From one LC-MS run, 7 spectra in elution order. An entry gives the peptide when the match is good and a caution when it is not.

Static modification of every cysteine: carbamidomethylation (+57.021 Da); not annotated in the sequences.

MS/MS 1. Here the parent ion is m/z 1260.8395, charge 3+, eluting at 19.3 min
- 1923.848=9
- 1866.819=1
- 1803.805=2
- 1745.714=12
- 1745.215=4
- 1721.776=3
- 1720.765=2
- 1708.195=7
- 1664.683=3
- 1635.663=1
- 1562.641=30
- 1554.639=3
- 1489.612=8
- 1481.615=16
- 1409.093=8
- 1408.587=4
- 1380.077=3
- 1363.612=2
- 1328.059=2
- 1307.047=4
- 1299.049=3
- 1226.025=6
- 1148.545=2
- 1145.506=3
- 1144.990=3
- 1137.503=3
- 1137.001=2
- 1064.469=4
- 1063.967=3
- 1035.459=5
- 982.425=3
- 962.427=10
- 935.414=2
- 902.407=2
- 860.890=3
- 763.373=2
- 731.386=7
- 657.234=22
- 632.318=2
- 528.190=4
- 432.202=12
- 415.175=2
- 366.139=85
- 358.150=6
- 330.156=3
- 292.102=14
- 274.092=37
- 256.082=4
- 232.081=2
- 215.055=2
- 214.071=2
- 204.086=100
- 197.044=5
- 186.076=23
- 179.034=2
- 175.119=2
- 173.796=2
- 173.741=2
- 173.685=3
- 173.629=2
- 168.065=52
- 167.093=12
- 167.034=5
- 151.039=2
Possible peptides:
1. HYTN(HexNAc5Hex5NeuAc1)SSQDVTVPCR, 0.90
Bond coverage: 5 of 13; Neutral mass: 3779.497 Da
Annotated peaks:
  204.086 HexNAc
  366.139 HexHexNAc
  168.065 HexNAc-2H2O
  274.092 NeuAc-H2O
  186.076 HexNAc-H2O
  657.234 HexHexNAcNeuAc
  292.102 NeuAc
  432.202 y3
  731.386 y6
  1035.459 Y2^2
  528.190 Hex2HexNAc
  632.318 y5
  415.175 y3-NH3
  1148.545 y10
  175.119 y1
  1866.819 Y1

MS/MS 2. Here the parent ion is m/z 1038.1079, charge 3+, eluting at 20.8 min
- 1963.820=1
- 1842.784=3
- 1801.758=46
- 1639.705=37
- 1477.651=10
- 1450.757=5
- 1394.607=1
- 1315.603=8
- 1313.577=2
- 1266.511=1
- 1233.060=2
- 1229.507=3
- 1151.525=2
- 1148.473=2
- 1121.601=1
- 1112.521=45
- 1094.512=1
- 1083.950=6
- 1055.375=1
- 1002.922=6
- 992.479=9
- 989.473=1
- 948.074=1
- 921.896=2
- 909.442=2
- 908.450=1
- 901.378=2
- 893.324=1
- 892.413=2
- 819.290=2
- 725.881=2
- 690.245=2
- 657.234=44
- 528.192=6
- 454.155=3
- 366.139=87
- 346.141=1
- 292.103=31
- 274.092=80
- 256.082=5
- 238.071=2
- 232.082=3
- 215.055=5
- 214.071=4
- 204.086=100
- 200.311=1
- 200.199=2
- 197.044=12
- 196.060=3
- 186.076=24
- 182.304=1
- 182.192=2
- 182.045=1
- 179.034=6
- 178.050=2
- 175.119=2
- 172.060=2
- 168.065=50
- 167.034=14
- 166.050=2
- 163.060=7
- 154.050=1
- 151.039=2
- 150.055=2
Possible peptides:
1. RYVELTNYCDYKDYR, glycosylated (about 1054 Da of glycan, composition uncertain), 0.90
Neutral mass: 3111.302 Da
Annotated peaks:
  204.086 HexNAc
  366.139 HexHexNAc
  168.065 HexNAc-2H2O
  1639.705 y12
  186.076 HexNAc-H2O
  1477.651 b11
  528.192 Hex2HexNAc
  175.119 y1
  1313.577 Y3^2
  1394.607 Y4^2

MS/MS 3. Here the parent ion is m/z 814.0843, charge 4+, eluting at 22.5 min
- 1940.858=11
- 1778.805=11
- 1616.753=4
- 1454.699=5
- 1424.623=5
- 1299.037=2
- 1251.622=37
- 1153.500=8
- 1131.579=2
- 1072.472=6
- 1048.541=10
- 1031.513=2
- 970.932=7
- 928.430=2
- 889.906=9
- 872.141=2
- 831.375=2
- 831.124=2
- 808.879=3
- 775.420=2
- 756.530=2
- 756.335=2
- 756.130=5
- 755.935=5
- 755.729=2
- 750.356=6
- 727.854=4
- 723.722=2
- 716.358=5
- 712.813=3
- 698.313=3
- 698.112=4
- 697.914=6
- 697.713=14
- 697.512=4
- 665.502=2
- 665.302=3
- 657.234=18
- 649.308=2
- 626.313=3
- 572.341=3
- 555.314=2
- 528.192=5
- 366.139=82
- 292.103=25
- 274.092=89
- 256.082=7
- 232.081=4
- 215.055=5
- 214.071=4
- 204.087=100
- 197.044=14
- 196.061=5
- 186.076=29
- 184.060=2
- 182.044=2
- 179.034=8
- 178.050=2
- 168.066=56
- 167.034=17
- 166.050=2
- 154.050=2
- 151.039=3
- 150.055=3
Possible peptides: no reliable match
Neutral mass: 3252.308 Da

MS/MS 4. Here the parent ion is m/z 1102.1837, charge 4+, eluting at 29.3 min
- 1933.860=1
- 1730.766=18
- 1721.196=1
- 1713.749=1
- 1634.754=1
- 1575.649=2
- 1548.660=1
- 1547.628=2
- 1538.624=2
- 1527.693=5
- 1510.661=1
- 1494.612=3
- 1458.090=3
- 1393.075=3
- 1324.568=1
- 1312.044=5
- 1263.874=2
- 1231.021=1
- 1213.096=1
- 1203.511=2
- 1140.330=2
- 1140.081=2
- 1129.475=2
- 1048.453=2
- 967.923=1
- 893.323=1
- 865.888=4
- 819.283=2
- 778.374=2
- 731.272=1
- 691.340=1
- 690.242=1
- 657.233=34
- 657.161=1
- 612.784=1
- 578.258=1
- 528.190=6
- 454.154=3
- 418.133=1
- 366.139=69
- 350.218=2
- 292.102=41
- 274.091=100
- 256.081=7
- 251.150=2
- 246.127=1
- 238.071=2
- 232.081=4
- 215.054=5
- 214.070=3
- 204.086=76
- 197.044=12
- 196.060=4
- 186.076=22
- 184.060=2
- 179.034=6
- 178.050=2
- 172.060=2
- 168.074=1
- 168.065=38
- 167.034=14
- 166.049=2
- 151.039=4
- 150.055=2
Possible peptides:
1. CIQANYSLMENGK, glycosylated (about 2878 Da of glycan, composition uncertain), 0.90
Neutral mass: 4404.706 Da
Annotated peaks:
  274.091 NeuAc-H2O
  204.086 HexNAc
  366.139 HexHexNAc
  292.102 NeuAc
  168.065 HexNAc-2H2O
  657.233 HexHexNAcNeuAc
  186.076 HexNAc-H2O
  1730.766 Y1
  528.190 Hex2HexNAc
  1527.693 Y0
  865.888 Y1^2
  1129.475 Y4^2
  778.374 y7
  1048.453 Y3^2
  1933.860 Y2
  578.258 y5
  691.340 y6
  246.127 a2
  1324.568 b11

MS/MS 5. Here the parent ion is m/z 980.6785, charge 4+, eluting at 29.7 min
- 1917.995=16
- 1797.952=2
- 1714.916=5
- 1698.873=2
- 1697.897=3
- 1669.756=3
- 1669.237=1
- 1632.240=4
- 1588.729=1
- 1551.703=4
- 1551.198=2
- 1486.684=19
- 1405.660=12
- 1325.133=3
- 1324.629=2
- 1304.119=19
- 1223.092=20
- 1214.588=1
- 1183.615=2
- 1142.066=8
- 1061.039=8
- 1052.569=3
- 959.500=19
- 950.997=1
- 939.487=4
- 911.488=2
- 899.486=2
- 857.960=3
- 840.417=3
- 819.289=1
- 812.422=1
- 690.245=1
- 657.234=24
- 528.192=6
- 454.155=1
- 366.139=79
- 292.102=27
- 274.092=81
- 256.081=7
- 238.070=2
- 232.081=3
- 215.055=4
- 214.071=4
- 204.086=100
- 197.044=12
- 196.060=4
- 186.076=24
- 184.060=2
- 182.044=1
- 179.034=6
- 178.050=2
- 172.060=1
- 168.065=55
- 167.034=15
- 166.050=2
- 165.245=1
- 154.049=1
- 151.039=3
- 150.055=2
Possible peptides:
1. LGTSLSSGHVLMN(HexNAc4Hex5NeuAc2)GTLK, 0.90
Bond coverage: 4 of 16; Neutral mass: 3918.685 Da
Annotated peaks:
  204.086 HexNAc
  274.092 NeuAc-H2O
  366.139 HexHexNAc
  168.065 HexNAc-2H2O
  292.102 NeuAc
  186.076 HexNAc-H2O
  657.234 HexHexNAcNeuAc
  1223.092 Y4^2
  1304.119 Y5^2
  959.500 Y1^2
  1917.995 Y1
  1142.066 Y3^2
  1061.039 Y2^2
  528.192 Hex2HexNAc
  1714.916 Y0
  939.487 b10
  1052.569 b11
  840.417 b9
  857.960 Y0^2
  1183.615 b12
  812.422 a9

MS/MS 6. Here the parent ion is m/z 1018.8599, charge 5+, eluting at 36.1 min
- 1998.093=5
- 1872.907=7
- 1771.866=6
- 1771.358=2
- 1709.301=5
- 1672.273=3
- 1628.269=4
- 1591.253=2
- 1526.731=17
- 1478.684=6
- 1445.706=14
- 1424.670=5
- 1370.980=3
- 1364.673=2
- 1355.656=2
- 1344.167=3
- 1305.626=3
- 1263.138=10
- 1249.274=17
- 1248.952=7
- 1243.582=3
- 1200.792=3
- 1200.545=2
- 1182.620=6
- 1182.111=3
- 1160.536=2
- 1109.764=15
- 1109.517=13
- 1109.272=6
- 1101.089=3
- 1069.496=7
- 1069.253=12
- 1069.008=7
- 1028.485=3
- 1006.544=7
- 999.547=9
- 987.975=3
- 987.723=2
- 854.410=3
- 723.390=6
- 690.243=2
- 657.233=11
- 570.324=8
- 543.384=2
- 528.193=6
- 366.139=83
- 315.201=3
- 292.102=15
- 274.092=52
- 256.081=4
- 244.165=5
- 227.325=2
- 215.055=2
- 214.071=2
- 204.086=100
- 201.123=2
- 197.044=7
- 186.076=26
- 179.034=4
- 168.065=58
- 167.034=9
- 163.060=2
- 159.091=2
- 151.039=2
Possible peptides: no peptide assigned
Neutral mass: 5089.263 Da

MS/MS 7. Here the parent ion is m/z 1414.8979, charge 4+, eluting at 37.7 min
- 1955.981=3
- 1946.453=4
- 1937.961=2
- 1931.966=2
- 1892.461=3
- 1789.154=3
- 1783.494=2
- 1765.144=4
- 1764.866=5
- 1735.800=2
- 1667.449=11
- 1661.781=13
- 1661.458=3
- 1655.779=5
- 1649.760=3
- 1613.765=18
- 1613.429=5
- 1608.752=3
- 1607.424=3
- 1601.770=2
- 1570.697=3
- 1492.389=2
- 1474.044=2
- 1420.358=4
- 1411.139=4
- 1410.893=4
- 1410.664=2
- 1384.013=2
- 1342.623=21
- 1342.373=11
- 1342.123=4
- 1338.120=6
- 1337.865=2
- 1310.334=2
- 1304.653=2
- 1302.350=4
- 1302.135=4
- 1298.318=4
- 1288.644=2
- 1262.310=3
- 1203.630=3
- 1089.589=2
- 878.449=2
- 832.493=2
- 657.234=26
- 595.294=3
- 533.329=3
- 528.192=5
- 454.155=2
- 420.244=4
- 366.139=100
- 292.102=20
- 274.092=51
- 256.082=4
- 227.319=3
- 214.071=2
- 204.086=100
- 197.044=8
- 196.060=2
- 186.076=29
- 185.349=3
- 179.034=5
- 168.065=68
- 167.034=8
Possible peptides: no peptide assigned
Neutral mass: 5655.562 Da

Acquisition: Recorded for this sample: material: plasma. Proteins were proteolysed with trypsin. The experiment used HCD for fragmentation.